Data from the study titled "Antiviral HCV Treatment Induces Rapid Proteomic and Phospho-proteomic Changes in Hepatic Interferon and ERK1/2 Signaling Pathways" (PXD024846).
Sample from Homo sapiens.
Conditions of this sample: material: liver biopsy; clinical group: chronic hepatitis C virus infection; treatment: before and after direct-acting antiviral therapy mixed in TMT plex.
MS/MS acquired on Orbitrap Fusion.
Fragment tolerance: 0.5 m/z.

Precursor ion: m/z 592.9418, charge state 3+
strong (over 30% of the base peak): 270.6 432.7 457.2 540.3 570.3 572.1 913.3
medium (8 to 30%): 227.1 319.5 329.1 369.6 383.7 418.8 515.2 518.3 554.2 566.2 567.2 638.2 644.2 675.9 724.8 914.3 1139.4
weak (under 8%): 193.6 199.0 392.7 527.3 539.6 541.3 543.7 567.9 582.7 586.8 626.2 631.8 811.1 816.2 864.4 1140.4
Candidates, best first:
#1 [+229.1629]-RAT[+79.9663]PEPGDEGEPGR - 99%
PTMs: a TMT 6/10/11-plex tag on the N-terminus and phosphorylation on T3; Share of listed intensity explained: 79%; Cleavages seen: 7 of 13; Residues the ladder does not order: A2-T3, P4-E5, G7-D8, G10-E11, P12-R14
Peak annotations:
mz,ion
193.6,b1²⁺
270.6,b3-H3PO4²⁺
319.5,b3²⁺ or b4-H3PO4²⁺
329.1,y3
383.7,b5-H3PO4²⁺
432.7,b5²⁺ or b6-H3PO4²⁺
457.2,b2 or y9²⁺
515.2,y5
518.3,b8-H3PO4²⁺
540.3,b3-H3PO4
541.3,b3-H3PO4 iso1
570.3,y11²⁺
582.7,b9-H3PO4²⁺
586.8,precursor-H2O³⁺
626.2,y6-H2O
631.8,b9²⁺
638.2,b3
644.2,y6
675.9,b11-H3PO4²⁺
724.8,b11²⁺ or b12-H3PO4²⁺
816.2,y8
864.4,b5
913.3,y9
914.3,y9 iso1
1139.4,y11
1140.4,y11 iso1